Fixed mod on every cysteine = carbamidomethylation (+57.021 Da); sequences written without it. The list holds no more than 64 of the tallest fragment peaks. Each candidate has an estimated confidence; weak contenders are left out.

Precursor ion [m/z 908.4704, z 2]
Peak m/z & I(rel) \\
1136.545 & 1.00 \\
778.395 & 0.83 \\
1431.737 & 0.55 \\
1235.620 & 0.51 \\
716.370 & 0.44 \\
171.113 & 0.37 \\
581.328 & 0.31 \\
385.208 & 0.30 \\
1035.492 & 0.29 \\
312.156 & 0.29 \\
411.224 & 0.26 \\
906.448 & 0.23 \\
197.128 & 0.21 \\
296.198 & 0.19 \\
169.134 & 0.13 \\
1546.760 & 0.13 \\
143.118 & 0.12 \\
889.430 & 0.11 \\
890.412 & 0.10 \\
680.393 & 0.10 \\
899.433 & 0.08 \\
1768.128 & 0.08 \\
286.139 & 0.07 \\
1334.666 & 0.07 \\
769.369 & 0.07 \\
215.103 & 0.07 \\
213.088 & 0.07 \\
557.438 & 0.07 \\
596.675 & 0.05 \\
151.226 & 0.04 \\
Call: VAVDPVVTEQPSTSSATK
Posterior probability: 99%
Cleavages seen: 9 of 17; Protein match: PH-interacting protein (Phip, Q8VDD9); Position in protein: 1511-1528; Organism: Mus musculus; Precursor neutral mass: 1814.926 Da
Fragment assignments: 778.395 -> y8, 906.448 -> y9, 1035.492 -> y10, 1136.545 -> y11, 1235.620 -> y12, 1334.666 -> y13, 1431.737 -> y14, 716.370 -> y14(2+), 1546.760 -> y15, 171.113 -> b2, 385.208 -> b4, 581.328 -> b6, 680.393 -> b7, 889.430 -> y9-NH3, 143.118 -> a2, 169.134 -> internal PV-CO, 197.128 -> internal PV, 213.088 -> internal DP, 215.103 -> internal VD, 286.139 -> internal AVD, 296.198 -> internal PVV, 312.156 -> internal VDP, 411.224 -> internal VDPV

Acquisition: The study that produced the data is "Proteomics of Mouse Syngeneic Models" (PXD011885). The sample derives from Mus musculus. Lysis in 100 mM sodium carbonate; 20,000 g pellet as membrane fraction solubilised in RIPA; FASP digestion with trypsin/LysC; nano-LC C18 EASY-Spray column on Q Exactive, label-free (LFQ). Recorded for this sample: strain: EMT6; tumor type: breast cancer; extract: membrane-enriched fraction. Proteins were proteolysed with trypsin. Acquisition details: instrument Q Exactive, fragmentation HCD.